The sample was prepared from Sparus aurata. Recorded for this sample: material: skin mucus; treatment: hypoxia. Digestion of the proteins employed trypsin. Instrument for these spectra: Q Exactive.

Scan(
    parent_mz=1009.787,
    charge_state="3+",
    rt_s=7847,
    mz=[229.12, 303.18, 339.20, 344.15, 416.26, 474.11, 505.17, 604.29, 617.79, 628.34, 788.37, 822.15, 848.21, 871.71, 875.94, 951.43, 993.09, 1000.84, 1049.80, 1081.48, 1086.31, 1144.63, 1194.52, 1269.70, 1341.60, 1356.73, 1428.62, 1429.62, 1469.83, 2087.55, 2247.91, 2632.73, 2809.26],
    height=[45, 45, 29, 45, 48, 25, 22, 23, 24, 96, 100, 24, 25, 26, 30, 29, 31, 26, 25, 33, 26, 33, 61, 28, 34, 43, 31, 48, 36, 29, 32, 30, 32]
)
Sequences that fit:
1. DLDLTEQAC[+57.0215]SPLQQSFNEYC[+57.0215]PDIQR (0.90)
Modified residues: carbamidomethylation on C9 and carbamidomethylation on C20 | Calculated mass: 3026.3386 Da | Explained intensity: 48% | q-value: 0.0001 | Organism: Sparus aurata | Observed mass: 3026.339 Da | Order not shown by the fragments: D1-L2, L4-Q14, N17-Y19, P21-D22, Q24-R25
Peak annotations: 303.18 y(2) | 416.26 y(3) | 628.34 y(5) | 788.37 y(6) | 1194.52 y(9) | 1341.60 y(10) | 1428.62 y(11) | 229.12 b(2) | 344.15 b(3) | 339.20 internal-PLQ | 1429.62 y(11) 13C